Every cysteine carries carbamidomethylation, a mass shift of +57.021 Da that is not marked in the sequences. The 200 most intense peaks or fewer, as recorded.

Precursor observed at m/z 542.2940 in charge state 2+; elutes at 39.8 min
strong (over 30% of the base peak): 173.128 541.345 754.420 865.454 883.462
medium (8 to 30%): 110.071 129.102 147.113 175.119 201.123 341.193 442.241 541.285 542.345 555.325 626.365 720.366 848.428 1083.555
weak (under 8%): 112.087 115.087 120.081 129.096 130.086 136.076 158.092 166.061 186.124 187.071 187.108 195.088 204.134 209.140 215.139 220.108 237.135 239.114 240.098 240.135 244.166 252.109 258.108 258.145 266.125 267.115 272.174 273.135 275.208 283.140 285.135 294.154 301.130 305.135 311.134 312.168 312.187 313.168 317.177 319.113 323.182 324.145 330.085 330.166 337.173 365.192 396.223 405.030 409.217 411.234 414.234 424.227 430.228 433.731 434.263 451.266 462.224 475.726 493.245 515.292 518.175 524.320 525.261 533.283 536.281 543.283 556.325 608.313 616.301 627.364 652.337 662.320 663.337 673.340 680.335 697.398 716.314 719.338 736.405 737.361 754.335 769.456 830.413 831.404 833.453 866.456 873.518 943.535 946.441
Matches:
1) SIEGAALTHGK | 0.99
Mods: none; Molecular formula: C46H78N14O16; Precursor error: +1.3 ppm; Precursor neutral mass: 1082.573 Da; Termini: one end was not made by the enzyme
Fragment assignments:
- y(1), 147.113
- y(2), 204.134
- y(3), 341.193
- y(4), 442.241
- y(5), 555.325
- y(6), 626.365
- y(7), 697.398
- y(8), 754.420
- y(9), 883.462
- b(2), 201.123
- b(3), 330.166
- y(1)-H2O, 129.102
- y(1)-NH3, 130.086
- y(2)-H2O, 186.124
- y(2)-NH3, 187.108
- y(3)-H2O, 323.182
- y(4)-H2O, 424.227
- y(8)-H2O, 736.405
- y(9)-H2O, 865.454
- a(2), 173.128
- precursor-H2O 2+, 533.283
- internal EG, 187.071
- internal HG, 195.088
- internal LT, 215.139
- internal TH, 239.114
- internal EGA-H2O, 240.098
- internal EGA, 258.108
- internal LTHG, 409.217
- Imm-H, 110.071
- y(5) 13C, 556.325
- y(6) 13C, 627.364
- y(9)-H2O 13C, 866.456

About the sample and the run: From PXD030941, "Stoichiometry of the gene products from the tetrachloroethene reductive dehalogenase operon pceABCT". The protease here was trypsin. Acquisition was done on Orbitrap Exploris 480.